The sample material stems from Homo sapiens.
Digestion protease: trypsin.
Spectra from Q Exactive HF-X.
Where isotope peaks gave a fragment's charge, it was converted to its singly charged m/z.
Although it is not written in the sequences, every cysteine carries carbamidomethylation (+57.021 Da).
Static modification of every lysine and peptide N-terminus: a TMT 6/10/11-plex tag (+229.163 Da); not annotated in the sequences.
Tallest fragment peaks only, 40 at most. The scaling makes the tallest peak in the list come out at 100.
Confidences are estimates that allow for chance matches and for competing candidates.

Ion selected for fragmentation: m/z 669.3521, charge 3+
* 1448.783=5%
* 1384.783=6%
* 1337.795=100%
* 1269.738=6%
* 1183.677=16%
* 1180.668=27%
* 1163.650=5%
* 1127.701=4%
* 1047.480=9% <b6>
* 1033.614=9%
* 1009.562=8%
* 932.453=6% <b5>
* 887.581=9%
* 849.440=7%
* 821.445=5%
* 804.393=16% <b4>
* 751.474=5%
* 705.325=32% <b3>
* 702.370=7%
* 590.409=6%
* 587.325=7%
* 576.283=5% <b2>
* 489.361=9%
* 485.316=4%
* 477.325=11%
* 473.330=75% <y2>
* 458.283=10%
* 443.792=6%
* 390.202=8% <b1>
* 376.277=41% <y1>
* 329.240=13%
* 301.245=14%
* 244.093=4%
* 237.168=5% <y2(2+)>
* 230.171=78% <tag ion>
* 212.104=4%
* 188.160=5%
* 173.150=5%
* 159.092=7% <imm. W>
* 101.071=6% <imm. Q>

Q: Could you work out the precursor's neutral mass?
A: The neutral mass is 2005.034 Da, from (m/z − 1.00728) × 3.

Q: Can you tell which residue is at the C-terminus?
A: Lysine, K.

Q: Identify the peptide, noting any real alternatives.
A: CWEVQDSGQTIPK
Conf.: firm
Alternative assignments: -

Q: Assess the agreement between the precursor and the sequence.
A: m/z calculated: 669.3521. Resulting error: 0.0 ppm.

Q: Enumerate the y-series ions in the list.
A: y1 and y2.